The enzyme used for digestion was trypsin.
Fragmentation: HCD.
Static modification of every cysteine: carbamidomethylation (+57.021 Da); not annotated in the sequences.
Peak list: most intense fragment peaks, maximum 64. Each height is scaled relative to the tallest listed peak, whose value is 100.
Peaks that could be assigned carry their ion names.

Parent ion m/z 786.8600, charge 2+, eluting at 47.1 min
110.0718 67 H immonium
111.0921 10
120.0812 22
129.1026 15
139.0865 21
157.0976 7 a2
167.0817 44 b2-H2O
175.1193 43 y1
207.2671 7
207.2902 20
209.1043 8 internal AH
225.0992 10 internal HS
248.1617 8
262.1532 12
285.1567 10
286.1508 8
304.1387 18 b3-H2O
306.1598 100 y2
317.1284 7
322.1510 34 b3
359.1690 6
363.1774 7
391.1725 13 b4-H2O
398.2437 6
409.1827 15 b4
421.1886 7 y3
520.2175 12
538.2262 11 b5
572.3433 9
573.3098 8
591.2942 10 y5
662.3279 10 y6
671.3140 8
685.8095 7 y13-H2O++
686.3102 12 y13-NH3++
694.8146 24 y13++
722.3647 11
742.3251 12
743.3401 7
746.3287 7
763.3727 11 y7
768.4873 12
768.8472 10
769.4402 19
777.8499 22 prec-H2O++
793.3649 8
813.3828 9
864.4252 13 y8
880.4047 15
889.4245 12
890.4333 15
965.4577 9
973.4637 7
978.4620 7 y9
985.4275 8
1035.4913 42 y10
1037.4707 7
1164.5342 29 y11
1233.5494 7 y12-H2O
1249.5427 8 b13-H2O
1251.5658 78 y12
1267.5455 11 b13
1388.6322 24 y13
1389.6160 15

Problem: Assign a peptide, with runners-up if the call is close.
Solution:
1) (ac)-AAHSEGNTTAGLDMR (very high)

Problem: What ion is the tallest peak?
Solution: The ion at m/z 306.1598 is y2, corresponding to the last 2 residues (MR), charge 1+.

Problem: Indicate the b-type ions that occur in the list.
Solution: b3, b4, b5 and b13.